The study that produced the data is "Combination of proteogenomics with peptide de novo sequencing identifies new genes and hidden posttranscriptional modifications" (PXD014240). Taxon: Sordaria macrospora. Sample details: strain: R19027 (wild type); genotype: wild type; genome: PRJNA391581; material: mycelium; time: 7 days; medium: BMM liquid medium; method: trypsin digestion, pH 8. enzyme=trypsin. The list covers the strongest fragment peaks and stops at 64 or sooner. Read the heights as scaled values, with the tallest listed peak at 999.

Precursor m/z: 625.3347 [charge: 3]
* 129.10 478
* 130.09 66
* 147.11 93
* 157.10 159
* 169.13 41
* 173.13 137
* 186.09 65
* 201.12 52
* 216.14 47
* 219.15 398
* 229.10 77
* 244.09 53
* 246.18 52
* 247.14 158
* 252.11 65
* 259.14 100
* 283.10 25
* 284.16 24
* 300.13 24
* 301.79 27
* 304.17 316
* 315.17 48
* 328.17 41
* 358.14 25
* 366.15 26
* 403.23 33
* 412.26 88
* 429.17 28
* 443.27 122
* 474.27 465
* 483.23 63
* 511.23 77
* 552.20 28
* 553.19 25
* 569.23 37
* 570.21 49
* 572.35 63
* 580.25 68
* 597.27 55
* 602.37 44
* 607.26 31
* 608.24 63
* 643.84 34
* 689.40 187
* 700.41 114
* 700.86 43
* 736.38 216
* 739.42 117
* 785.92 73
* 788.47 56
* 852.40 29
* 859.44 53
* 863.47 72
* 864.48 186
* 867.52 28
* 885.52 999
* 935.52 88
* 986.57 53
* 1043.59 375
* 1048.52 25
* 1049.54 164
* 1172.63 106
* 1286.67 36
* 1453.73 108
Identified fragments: 147.11 = y1; 246.18 = y2; 602.37 = y5; 689.40 = y6; 788.47 = y7; 885.52 = y8; 443.27 = y8^2; 986.57 = y9; 1043.59 = y10; 1172.63 = y11; 1286.67 = y12; 643.84 = y12^2; 736.38 = y14^2; 785.92 = y15^2; 859.44 = y16^2; 157.10 = b2; 304.17 = b3; 403.23 = b4; 474.27 = b5; 700.86 = b14^2; 130.09 = y1-NH3; 867.52 = y8-H2O; 1453.73 = y14-H2O; 129.10 = a2; 186.09 = int AN; 216.14 = int SK; 219.15 = int VF-CO; 244.09 = int NE; 247.14 = int VF; 284.16 = int PVS; 300.13 = int ANN; 328.17 = int PMV; 358.14 = int NNE; 412.26 = int PVSK; 429.17 = int ANNE
Ranked matches:
1. GVFVANNEGTPVSKPMVK	0.99
Modifications: none
Error: +2.9 ppm
Bonds covered: 15 of 17
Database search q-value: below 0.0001
Protein match: Aspartate--tRNA ligase, cytoplasmic (SMACR_00193, A0A8S9A0Y6)
Species: Sordaria macrospora
Residues the ladder does not order: G1-V2, P15-M16